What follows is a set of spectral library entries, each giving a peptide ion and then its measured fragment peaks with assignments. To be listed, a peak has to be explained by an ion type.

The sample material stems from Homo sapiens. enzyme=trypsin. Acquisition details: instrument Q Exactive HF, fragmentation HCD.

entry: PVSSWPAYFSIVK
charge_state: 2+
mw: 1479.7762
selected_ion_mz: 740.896
peak_mz: [120.08, 129.10, 136.08, 147.11, 159.09, 169.13, 173.13, 187.11, 197.13, 201.12, 213.16, 229.15, 274.12, 284.16, 332.16, 353.18, 371.19, 446.30, 593.37, 924.52, 1284.66]
int: [66, 8, 35, 12, 38, 100, 9, 7, 45, 10, 11, 7, 8, 28, 8, 10, 8, 9, 8, 50, 12]
assignment: ["Imm-F", "y1-H2O", "Imm-Y", "y1", "Imm-W", "a2", "int(SI-CO)", "int(VS)", "b2", "int(SI)", "int(IV)", "y2-NH3", "int(SW)", "b3", "int(PAY)", "b4-H2O", "b4", "y4", "y5", "y8", "y11"]
Chance of being right: 0.99

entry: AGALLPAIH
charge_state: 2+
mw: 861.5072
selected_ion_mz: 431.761
peak_mz: [110.07, 129.07, 156.08, 200.10, 251.15, 269.16, 282.18, 285.19, 313.19, 437.25, 550.33]
int: [35, 16, 100, 28, 8, 26, 24, 14, 7, 56, 7]
assignment: ["Imm-H", "b2", "y1", "b3", "y2-H2O", "y2", "int(LPA)", "a4", "b4", "y4", "y5"]
Chance of being right: 0.99

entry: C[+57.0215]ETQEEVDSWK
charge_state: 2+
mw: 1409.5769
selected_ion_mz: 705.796
peak_mz: [101.07, 102.06, 129.10, 130.09, 133.04, 147.11, 159.09, 262.09, 272.07, 290.08, 333.19, 341.15, 359.16, 373.12, 391.13, 420.22, 535.25, 634.32, 763.36, 892.41, 1003.44, 1020.46, 1121.51]
int: [17, 22, 55, 40, 54, 92, 37, 100, 20, 95, 34, 68, 27, 21, 32, 52, 45, 34, 31, 37, 32, 13, 49]
assignment: ["Imm-Q", "Imm-E", "y1-H2O", "y1-NH3", "a1", "y1", "Imm-W", "a2", "b2-H2O", "b2", "y2", "int(ETQ-H2O)", "int(ETQ)", "b3-H2O", "b3", "y3", "y4", "y5", "y6", "y7", "y8-NH3", "y8", "y9"]
Chance of being right: 0.99

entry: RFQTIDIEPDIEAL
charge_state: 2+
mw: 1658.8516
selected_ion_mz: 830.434
peak_mz: [102.06, 120.08, 132.10, 183.08, 185.09, 201.09, 201.12, 203.14, 213.09, 215.14, 229.12, 243.13, 314.17, 326.17, 358.16, 455.21, 526.25, 618.37, 646.37, 657.34, 744.37, 761.39, 874.48, 975.52, 1003.52, 1215.60]
int: [7, 25, 36, 4, 13, 8, 12, 19, 85, 5, 6, 24, 12, 33, 3, 33, 4, 11, 18, 6, 4, 49, 33, 18, 100, 65]
assignment: ["Imm-E", "Imm-F", "y1", "int(EA-H2O)", "int(PD-CO)", "int(EA)", "int(ID-CO)", "y2", "int(PD)", "int(TI)", "int(ID)", "int(IE)", "y3-H2O", "int(PDI)", "int(DIE)", "int(DIEP)", "int(PDIEA)", "a5", "b5", "y6", "b6-NH3", "b6", "b7", "a8", "b8", "b10"]
Chance of being right: 0.99

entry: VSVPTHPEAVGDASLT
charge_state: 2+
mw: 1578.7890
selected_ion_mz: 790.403
peak_mz: [110.07, 159.11, 169.10, 187.11, 215.14, 233.15, 268.17, 272.12, 302.17, 569.26, 603.33, 621.34, 633.30, 918.47, 1017.54, 1189.58, 1260.63, 1294.64, 1329.64, 1347.65]
int: [87, 15, 12, 57, 28, 52, 100, 13, 28, 17, 24, 22, 20, 22, 64, 24, 25, 17, 75, 28]
assignment: ["Imm-H", "a2", "b2-H2O", "b2", "y2-H2O", "y2", "b3-H2O", "int(VGD)", "y3-H2O", "int(PEAVGD)", "b6-H2O", "b6", "int(PTHPEA)", "b9", "b10", "b12", "b13", "y13", "b14-H2O", "b14"]
Chance of being right: 0.99